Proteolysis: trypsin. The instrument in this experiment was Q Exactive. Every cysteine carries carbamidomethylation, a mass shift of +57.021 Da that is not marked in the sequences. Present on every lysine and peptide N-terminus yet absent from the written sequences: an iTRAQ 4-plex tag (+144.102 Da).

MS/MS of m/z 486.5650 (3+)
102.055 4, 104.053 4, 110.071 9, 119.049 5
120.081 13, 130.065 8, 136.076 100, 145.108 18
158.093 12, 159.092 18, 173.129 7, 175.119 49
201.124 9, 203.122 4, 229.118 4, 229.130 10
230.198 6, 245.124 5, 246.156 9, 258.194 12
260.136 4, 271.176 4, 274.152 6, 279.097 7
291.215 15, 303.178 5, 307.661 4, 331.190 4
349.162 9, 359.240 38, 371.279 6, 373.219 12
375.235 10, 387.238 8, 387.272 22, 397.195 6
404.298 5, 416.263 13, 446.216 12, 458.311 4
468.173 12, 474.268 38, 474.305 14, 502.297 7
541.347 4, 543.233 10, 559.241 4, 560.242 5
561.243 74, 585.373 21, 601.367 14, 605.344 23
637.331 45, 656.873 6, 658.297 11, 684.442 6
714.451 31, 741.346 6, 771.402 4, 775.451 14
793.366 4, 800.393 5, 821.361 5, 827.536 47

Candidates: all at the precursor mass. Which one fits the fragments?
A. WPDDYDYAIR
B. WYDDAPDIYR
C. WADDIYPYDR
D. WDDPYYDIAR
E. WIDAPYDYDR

Answer D: WDDPYYDIAR. b and y ions matched to peaks: 7 for A, 2 for B, 2 for C, 11 for D and 2 for E.

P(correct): 0.99
Fragment ions:
* 136.076 = imm(Y)
* 145.108 = intact tag
* 158.093 = y1-NH3
* 159.092 = imm(W)
* 175.119 = y1
* 201.124 = int DI-CO
* 229.118 = int DI
* 229.130 = y2-NH3
* 246.156 = y2
* 279.097 = int YD
* 331.190 = b1
* 359.240 = y3
* 446.216 = b2
* 474.268 = y4
* 543.233 = b3-H2O
* 561.243 = b3
* 637.331 = y5
* 658.297 = b4
* 793.366 = a5
* 800.393 = y6
* 821.361 = b5